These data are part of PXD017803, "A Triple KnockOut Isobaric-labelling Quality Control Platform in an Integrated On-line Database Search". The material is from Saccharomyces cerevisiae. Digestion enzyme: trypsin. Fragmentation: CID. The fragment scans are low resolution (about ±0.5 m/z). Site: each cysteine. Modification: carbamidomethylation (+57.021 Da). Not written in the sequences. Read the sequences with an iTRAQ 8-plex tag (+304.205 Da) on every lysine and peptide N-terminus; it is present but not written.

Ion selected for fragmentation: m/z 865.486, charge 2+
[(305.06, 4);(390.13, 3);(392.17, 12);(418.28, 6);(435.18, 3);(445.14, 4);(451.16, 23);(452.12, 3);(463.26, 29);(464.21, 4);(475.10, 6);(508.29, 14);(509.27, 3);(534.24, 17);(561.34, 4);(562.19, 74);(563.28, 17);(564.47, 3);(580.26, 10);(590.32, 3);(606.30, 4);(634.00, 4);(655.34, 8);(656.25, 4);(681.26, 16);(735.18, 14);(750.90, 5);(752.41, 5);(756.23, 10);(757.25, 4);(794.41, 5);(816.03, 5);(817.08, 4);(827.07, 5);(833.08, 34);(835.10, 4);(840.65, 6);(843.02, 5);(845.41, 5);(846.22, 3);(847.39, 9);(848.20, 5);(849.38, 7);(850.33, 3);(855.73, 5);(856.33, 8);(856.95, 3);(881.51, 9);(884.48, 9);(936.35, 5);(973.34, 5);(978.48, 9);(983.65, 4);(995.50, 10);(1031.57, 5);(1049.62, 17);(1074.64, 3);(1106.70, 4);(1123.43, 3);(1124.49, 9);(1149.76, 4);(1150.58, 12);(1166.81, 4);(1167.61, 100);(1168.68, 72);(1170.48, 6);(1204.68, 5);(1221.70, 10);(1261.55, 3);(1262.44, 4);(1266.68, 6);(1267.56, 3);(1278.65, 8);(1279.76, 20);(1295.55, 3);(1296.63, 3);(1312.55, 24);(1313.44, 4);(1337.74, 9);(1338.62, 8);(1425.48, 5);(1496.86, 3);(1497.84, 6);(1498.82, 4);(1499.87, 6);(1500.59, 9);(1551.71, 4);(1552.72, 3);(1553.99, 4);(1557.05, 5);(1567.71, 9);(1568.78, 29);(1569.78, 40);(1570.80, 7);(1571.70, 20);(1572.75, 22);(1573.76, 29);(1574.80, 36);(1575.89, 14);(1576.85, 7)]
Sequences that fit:
  LGMENSLTEK (99%)
Modified residues: only the fixed ones; Chemical formula: C60[13C]14H128N18[15N]2O24S; Matched intensity: 22%; Measured neutral mass: 1728.957 Da; Residues whose order the peaks leave open: none
Peak assignments: 390.13: a(1); 418.28: b(1); 451.16: y(1); 452.12: y(1) 13C; 475.10: b(2); 580.26: y(2); 606.30: b(3); 681.26: y(3); 735.18: b(4); 794.41: y(4); 849.38: b(5); 850.33: b(5) 13C; 856.33: p-H2O^2; 881.51: y(5); 936.35: b(6); 978.48: y(6)-NH3; 995.50: y(6); 1031.57: b(7)-H2O; 1049.62: b(7); 1124.49: y(7); 1150.58: b(8); 1261.55: b(9)-H2O; 1262.44: b(9)-NH3; 1279.76: b(9); 1295.55: y(9)-NH3; 1312.55: y(9); 1313.44: y(9) 13C